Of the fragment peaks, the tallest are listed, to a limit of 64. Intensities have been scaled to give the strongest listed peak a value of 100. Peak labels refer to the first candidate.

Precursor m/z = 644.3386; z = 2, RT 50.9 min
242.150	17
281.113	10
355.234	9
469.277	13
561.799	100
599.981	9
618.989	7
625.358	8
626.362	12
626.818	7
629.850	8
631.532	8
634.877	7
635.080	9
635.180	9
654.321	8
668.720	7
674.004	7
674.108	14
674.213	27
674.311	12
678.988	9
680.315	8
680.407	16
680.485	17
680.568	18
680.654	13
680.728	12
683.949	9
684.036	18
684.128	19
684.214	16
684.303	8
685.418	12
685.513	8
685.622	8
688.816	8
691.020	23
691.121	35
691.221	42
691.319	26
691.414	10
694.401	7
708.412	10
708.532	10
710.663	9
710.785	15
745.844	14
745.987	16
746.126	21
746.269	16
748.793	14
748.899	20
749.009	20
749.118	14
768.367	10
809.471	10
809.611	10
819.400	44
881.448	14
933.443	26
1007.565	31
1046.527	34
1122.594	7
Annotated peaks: y2 at 281.113, y7 at 819.400, y8 at 933.443, y9 at 1046.527, b2 at 242.150, b3 at 355.234, b4 at 469.277, b9 at 1007.565, b10 at 1122.594, b10(2+) at 561.799, internal PQNKAD at 654.321
Possible identities:
1. IQINPQNKADF - 99%
Molecular formula: C57H90N16O18; Backbone bonds with an ion: 5 of 10; Protein match: Dolichyl-diphosphooligosaccharide--protein glycosyltransferase subunit DAD1 (DAD1, P61803); Position in protein: 75-85; Order not shown by the fragments: I1-Q2, P5-A9

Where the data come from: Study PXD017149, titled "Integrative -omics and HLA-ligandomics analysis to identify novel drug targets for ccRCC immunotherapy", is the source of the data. The sample comes from Homo sapiens. The sample: material: non-tumor kidney tissue; clinical group: non-tumor tissue of ccRCC patient. Note that the peptides were measured with no protease digestion. Peptides were fragmented with CID and the spectra were recorded on LTQ Orbitrap.